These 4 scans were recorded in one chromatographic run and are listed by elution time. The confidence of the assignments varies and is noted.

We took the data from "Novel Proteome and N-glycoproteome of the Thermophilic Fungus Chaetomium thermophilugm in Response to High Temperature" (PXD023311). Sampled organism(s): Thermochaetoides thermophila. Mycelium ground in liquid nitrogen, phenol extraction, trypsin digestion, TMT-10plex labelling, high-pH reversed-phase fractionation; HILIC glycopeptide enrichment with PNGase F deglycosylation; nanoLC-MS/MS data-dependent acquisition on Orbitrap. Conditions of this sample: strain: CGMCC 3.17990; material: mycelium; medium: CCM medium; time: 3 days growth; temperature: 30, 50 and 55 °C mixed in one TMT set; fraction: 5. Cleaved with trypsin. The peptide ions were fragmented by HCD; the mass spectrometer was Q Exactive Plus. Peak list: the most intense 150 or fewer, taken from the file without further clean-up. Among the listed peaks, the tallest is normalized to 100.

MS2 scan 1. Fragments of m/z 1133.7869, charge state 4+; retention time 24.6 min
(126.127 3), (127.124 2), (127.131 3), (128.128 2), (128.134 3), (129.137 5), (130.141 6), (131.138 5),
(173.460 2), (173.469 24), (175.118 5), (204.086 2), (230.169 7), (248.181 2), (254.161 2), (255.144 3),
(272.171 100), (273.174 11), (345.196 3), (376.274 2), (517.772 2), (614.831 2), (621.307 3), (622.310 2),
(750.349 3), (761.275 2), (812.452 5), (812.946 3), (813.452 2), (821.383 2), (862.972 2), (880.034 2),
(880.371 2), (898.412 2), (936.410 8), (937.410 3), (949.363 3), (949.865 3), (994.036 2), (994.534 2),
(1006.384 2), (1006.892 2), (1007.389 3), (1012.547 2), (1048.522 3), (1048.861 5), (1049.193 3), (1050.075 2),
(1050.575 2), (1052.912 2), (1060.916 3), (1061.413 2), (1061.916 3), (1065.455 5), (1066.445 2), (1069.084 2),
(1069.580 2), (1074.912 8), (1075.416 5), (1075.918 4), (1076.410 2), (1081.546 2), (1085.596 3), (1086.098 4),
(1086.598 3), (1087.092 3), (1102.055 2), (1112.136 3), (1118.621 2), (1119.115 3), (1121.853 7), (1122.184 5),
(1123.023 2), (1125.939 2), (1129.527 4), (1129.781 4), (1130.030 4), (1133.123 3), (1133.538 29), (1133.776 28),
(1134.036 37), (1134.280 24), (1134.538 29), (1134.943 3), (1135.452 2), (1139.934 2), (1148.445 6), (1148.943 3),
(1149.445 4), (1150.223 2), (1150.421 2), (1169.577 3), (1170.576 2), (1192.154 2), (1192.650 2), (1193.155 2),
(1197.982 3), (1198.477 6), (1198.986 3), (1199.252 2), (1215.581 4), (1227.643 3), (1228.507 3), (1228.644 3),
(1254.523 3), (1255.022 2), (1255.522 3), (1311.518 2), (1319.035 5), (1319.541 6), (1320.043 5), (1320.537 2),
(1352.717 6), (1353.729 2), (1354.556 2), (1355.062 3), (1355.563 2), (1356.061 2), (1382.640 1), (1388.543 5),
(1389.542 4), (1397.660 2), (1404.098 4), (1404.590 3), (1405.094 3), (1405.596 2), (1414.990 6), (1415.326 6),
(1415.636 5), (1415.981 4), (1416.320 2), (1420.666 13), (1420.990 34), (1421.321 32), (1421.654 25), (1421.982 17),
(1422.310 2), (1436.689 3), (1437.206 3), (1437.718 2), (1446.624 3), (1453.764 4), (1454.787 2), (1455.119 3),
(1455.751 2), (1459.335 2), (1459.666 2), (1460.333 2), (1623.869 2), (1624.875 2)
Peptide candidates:
1. [+229.1629]-DFEEADEYC[+57.0215]PHC[+57.0215]DNHFVLEAVTPK[+229.1629]PAITVEGDDPR via the M+1 peak - 0.99
Formula: C192[13C]8H298N48[15N]2O66S2
Theoretical neutral mass: 4530.1150 Da
Order taken from the database: F2-E3, P10-D13, P23-K24, P25-D33
Peak annotations: y1 = 175.118, y2 = 272.171, y11 = 1169.577, y13 = 1623.869, y13++ = 812.452, y14++ = 862.972, y17++ = 1012.547, y18++ = 1069.084, y19++ = 1118.621, y20++ = 1192.154, y26+++ = 1048.522, y29+++ = 1199.252, b1 = 345.196, b3 = 621.307, b4 = 750.349, b5 = 821.383, b6 = 936.410, b7 = 1065.455, b8 = 1228.507, b9 = 1388.543, b13++ = 949.363, b14++ = 1006.384, b15++ = 1074.912, b16++ = 1148.445, b17++ = 1197.982, b18++ = 1254.523, b19++ = 1319.035, b20++ = 1354.556, b21++ = 1404.098, b33+++ = 1420.666, y2-H2O = 254.161, y2-NH3 = 255.144, b16-NH3++ = 1139.934, p++++ = 1133.538, internal-PHC[+57.0215]DNH = 761.275, intact tag = 230.169, reporter ion = 126.127, reporter ion = 127.124, reporter ion = 127.131, reporter ion = 128.128, reporter ion = 128.134, reporter ion = 129.137, reporter ion = 130.141, reporter ion = 131.138, y2 iso1 = 273.174, b3 iso1 = 622.310, y13++ iso1 = 812.946, y13++ iso2 = 813.452, b6 iso1 = 937.410, b13++ iso1 = 949.865, b14++ iso1 = 1006.892, b14++ iso2 = 1007.389, y26+++ iso1 = 1048.861, y26+++ iso2 = 1049.193, y18++ iso1 = 1069.580, b15++ iso1 = 1075.416, b15++ iso2 = 1075.918, b15++ iso3 = 1076.410, y19++ iso1 = 1119.115, b16++ iso1 = 1148.943, b16++ iso2 = 1149.445, y11 iso1 = 1170.576, y20++ iso1 = 1192.650, y20++ iso2 = 1193.155, b17++ iso1 = 1198.477, b17++ iso2 = 1198.986, b18++ iso1 = 1255.022, b18++ iso2 = 1255.522, b19++ iso1 = 1319.541, b19++ iso2 = 1320.043, b19++ iso3 = 1320.537, b20++ iso1 = 1355.062, b20++ iso2 = 1355.563, b20++ iso3 = 1356.061, b9 iso1 = 1389.542, b21++ iso1 = 1404.590, b21++ iso2 = 1405.094, b21++ iso3 = 1405.596, b33+++ iso1 = 1420.990, b33+++ iso2 = 1421.321, b33+++ iso3 = 1421.654, y13 iso1 = 1624.875

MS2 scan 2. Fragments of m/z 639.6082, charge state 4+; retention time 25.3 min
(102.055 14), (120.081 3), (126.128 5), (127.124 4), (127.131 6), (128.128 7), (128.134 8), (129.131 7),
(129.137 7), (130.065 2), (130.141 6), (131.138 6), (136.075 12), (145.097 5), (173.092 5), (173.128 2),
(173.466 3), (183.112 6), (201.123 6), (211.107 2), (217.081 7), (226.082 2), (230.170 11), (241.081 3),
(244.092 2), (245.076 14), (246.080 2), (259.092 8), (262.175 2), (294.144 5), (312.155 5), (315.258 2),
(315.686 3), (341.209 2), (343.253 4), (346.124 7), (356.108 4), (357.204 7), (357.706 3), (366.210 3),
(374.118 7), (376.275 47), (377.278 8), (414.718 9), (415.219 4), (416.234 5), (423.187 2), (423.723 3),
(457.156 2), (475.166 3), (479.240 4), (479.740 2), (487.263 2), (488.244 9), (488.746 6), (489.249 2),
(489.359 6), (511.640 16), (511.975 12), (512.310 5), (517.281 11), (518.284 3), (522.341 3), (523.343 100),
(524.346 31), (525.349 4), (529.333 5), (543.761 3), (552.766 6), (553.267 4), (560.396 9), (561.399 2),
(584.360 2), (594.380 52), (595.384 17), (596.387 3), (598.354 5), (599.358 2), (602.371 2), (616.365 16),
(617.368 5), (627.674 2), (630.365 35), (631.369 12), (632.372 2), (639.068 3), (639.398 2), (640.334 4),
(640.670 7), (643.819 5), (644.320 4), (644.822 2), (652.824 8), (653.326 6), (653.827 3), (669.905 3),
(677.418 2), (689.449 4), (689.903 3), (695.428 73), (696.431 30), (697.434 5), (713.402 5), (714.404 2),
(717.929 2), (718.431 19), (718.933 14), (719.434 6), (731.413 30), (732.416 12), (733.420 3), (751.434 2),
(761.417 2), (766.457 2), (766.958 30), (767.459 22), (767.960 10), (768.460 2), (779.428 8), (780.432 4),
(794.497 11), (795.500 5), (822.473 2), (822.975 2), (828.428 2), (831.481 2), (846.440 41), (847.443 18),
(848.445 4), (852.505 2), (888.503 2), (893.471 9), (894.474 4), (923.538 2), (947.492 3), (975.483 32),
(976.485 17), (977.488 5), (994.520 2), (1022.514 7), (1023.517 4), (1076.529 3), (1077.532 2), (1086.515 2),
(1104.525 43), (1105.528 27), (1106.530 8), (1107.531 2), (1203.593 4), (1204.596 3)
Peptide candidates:
1. [+229.1629]-IWSYNEPPK[+229.1629]EYEAIK[+229.1629] via the M+1 peak - 0.99
Formula: C112[13C]12H187N22[15N]3O32
Theoretical neutral mass: 2553.4088 Da
Order taken from the database: K9-E10, Y11-E12
Peak annotations: y1 = 376.275, y2 = 489.359, y3 = 560.396, y5 = 852.505, y7++ = 669.905, y8++ = 718.431, y9++ = 766.958, y9+++ = 511.640, y10++ = 831.481, y11++ = 888.503, b1 = 343.253, b2 = 529.333, b3 = 616.365, b4 = 779.428, b5 = 893.471, b6 = 1022.514, y10-H2O++ = 822.473, b3-H2O = 598.354, b4-H2O = 761.417, a1 = 315.258, a4 = 751.434, a6 = 994.520, internal-PK[+229.1629]E = 584.360, immonium E = 102.055, immonium Y = 136.075, intact tag = 230.170, reporter ion = 126.128, reporter ion = 127.124, reporter ion = 127.131, reporter ion = 128.128, reporter ion = 128.134, reporter ion = 129.131, reporter ion = 129.137, reporter ion = 130.141, reporter ion = 131.138, y1 iso1 = 377.278, y9+++ iso1 = 511.975, y9+++ iso2 = 512.310, y3 iso1 = 561.399, b3-H2O iso1 = 599.358, b3 iso1 = 617.368, y8++ iso1 = 718.933, y8++ iso2 = 719.434, y9++ iso1 = 767.459, y9++ iso2 = 767.960, y9++ iso3 = 768.460, b4 iso1 = 780.432, y10-H2O++ iso1 = 822.975, b5 iso1 = 894.474, b6 iso1 = 1023.517

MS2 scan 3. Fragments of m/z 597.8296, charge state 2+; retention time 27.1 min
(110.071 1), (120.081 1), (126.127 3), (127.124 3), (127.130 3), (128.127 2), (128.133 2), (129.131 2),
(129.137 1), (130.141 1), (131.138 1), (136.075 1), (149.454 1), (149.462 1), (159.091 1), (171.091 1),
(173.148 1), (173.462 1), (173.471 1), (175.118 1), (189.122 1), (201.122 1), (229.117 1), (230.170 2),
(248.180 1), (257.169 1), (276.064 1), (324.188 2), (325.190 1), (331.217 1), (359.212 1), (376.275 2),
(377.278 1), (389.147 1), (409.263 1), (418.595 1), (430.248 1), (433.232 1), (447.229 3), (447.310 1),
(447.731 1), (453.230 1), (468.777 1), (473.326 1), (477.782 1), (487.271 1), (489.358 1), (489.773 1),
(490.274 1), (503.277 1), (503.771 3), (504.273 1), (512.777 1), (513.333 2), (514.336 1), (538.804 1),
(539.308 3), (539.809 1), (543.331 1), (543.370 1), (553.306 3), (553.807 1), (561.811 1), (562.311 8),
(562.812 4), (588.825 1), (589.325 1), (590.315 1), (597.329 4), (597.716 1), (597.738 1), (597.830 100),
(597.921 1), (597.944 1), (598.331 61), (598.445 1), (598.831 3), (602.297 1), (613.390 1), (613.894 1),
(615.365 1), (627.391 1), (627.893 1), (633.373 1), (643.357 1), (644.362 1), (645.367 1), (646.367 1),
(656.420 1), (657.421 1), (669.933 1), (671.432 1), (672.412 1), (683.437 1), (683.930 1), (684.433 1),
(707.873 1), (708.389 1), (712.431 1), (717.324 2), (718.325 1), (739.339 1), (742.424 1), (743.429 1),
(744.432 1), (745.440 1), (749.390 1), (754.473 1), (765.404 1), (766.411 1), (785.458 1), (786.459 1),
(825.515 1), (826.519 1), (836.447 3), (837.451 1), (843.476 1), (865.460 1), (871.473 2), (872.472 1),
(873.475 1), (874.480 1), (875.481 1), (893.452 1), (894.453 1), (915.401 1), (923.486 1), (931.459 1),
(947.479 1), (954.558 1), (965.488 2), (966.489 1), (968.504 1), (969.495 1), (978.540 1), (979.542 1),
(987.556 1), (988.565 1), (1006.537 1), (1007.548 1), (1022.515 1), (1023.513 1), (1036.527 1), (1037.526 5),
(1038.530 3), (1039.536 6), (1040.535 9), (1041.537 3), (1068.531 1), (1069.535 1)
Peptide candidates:
1. [+229.1629]-EAGGVVELVA plus a sodium ion in place of a proton (+21.982 Da), site not determined - 0.40
Peak annotations: y2 = 189.122, y4 = 453.230, y7 = 708.389, y8 = 765.404, y9 = 836.447, b1 = 359.212, b2 = 430.248, b3 = 487.271, b5 = 643.357, b6 = 742.424, b7 = 893.452, b8 = 1006.537, a1 = 331.217, a5 = 615.365, a7 = 865.460, a8 = 978.540, p-H2O++ = 588.825, p++ = 597.830, intact tag = 230.170, reporter ion = 126.127, reporter ion = 127.124, reporter ion = 127.130, reporter ion = 128.127, reporter ion = 128.133, reporter ion = 129.131, reporter ion = 129.137, reporter ion = 130.141, reporter ion = 131.138, p-H2O++ iso1 = 589.325, p++ iso1 = 598.331, p++ iso2 = 598.831, b5 iso1 = 644.362, b6 iso1 = 743.429, b6 iso2 = 744.432, y8 iso1 = 766.411, y9 iso1 = 837.451, b7 iso1 = 894.453, a8 iso1 = 979.542, b8 iso1 = 1007.548

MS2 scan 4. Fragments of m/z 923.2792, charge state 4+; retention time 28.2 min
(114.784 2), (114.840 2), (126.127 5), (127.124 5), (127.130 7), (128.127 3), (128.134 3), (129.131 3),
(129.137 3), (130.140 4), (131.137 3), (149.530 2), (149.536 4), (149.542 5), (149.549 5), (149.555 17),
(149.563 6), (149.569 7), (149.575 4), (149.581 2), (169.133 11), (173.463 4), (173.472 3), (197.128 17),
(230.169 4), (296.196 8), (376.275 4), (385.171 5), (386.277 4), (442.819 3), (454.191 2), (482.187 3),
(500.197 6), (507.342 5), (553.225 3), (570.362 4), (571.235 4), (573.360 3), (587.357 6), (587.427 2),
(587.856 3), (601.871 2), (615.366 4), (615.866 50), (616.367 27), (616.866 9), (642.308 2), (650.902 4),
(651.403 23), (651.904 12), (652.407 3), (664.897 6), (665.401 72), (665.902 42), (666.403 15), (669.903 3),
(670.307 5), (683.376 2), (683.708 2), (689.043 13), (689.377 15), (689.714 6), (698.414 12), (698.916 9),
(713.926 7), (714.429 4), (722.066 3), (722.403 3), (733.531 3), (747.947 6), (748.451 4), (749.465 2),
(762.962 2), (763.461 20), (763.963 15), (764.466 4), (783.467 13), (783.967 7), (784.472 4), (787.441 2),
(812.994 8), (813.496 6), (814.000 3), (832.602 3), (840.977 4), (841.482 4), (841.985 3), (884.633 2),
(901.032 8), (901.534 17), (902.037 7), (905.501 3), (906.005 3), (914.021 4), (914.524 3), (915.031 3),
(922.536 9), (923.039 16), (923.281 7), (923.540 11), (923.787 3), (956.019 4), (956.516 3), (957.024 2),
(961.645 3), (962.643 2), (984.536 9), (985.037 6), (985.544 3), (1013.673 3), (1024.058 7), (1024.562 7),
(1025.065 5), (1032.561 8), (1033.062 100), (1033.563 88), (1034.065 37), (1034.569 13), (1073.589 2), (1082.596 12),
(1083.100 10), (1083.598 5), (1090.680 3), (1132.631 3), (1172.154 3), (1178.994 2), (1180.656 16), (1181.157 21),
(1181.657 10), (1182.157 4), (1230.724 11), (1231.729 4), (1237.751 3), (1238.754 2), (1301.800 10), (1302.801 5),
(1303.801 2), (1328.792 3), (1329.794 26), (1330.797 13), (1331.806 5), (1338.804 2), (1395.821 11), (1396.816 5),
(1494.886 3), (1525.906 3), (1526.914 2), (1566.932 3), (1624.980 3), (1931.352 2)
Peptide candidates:
1. [+229.1629]-K[+229.1629]LAIEC[+57.0215]GVPVVPGTEDAVGTFEEVK[+229.1629]K[+229.1629] via the M+1 peak - 0.99
Formula: C155[13C]16H282N34[15N]4O48S
Theoretical neutral mass: 3688.0933 Da
Order taken from the database: L2-A3
Peak annotations: y1 = 376.275, y2 = 733.531, y3 = 832.602, y4 = 961.645, y5 = 1090.680, y6 = 1237.751, y7 = 1338.804, y7++ = 669.903, y8 = 1395.821, y8++ = 698.414, y9 = 1494.886, y9++ = 747.947, y10++ = 783.467, y11++ = 840.977, y12++ = 905.501, y13++ = 956.019, y14++ = 984.536, y15++ = 1033.062, y15+++ = 689.043, y16++ = 1082.596, y16+++ = 722.066, y18++ = 1180.656, y18+++ = 787.441, b1 = 587.427, b3++ = 386.277, b4 = 884.633, b4++ = 442.819, b5 = 1013.673, b5++ = 507.342, b6++ = 587.357, b7 = 1230.724, b7++ = 615.866, b8 = 1329.794, b8++ = 665.401, b9++ = 713.926, b10 = 1525.906, b10++ = 763.461, b11 = 1624.980, b11++ = 812.994, y15-H2O++ = 1024.058, y16-H2O++ = 1073.589, a8 = 1301.800, internal-VP-CO = 169.133, internal-VP = 197.128, internal-VPV = 296.196, internal-PGTE = 385.171, internal-PGTED = 500.197, internal-PGTEDA = 571.235, intact tag = 230.169, reporter ion = 126.127, reporter ion = 127.124, reporter ion = 127.130, reporter ion = 128.127, reporter ion = 128.134, reporter ion = 129.131, reporter ion = 129.137, reporter ion = 130.140, reporter ion = 131.137, b6++ iso1 = 587.856, b7++ iso1 = 616.367, b7++ iso2 = 616.866, b8++ iso1 = 665.902, b8++ iso2 = 666.403, y15+++ iso1 = 689.377, y15+++ iso2 = 689.714, y8++ iso1 = 698.916, b9++ iso1 = 714.429, y16+++ iso1 = 722.403, y9++ iso1 = 748.451, b10++ iso1 = 763.963, b10++ iso2 = 764.466, y10++ iso1 = 783.967, y10++ iso2 = 784.472, b11++ iso1 = 813.496, b11++ iso2 = 814.000, y11++ iso1 = 841.482, y11++ iso2 = 841.985, y12++ iso1 = 906.005, y13++ iso1 = 956.516, y13++ iso2 = 957.024, y4 iso1 = 962.643, y14++ iso1 = 985.037, y14++ iso2 = 985.544, y15-H2O++ iso1 = 1024.562, y15-H2O++ iso2 = 1025.065, y15++ iso1 = 1033.563, y15++ iso2 = 1034.065, y15++ iso3 = 1034.569, y16++ iso1 = 1083.100, y16++ iso2 = 1083.598, y18++ iso1 = 1181.157, y18++ iso2 = 1181.657, y18++ iso3 = 1182.157, b7 iso1 = 1231.729, y6 iso1 = 1238.754, a8 iso1 = 1302.801, a8 iso2 = 1303.801, b8 iso1 = 1330.797, b8 iso2 = 1331.806, y8 iso1 = 1396.816, b10 iso1 = 1526.914